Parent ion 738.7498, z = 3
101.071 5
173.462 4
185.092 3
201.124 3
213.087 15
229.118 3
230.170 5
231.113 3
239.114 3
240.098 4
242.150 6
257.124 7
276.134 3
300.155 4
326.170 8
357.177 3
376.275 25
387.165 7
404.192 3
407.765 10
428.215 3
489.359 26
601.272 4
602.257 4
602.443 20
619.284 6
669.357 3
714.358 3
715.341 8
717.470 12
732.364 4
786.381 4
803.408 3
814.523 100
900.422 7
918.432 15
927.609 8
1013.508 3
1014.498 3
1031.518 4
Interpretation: QFQSQLADLQQLPDILK[TMT6plex]
Confidence in the match: 99%
Modified residues: a TMT 6/10/11-plex tag on K17 | Elemental formula: C97[13C]4H165N24[15N]O30 | Calculated monoisotopic mass: 2213.2259 Da | Backbone bonds with an ion: 13 of 16 | Observed mass: 2213.228 Da | Stretches of unproven order: Q1-F2, S4-Q5
Identified fragments: y1 at 376.275; y2 at 489.359; y3 at 602.443; y4 at 717.470; y5 at 814.523; y5++ at 407.765; y6 at 927.609; b2 at 276.134; b3 at 404.192; b5 at 619.284; b6 at 732.364; b7 at 803.408; b8 at 918.432; b9 at 1031.518; b3-NH3 at 387.165; b5-H2O at 601.272; b5-NH3 at 602.257; b6-H2O at 714.358; b6-NH3 at 715.341; b7-NH3 at 786.381; b8-H2O at 900.422; b9-H2O at 1013.508; a1 at 101.071; internal-PD-CO at 185.092; internal-DL-CO at 201.124; internal-PD at 213.087; internal-DL at 229.118; internal-QL at 242.150; internal-QQ at 257.124; internal-LAD at 300.155; internal-LPD at 326.170; internal-DLQ at 357.177; internal-QLAD at 428.215; cleaved tag at 230.170

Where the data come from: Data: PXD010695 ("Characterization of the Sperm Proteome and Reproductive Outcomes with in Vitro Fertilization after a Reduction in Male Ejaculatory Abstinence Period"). The analysed material came from Homo sapiens. The protease here was trypsin. Spectra were acquired by HCD fragmentation; the instrument was Orbitrap Fusion.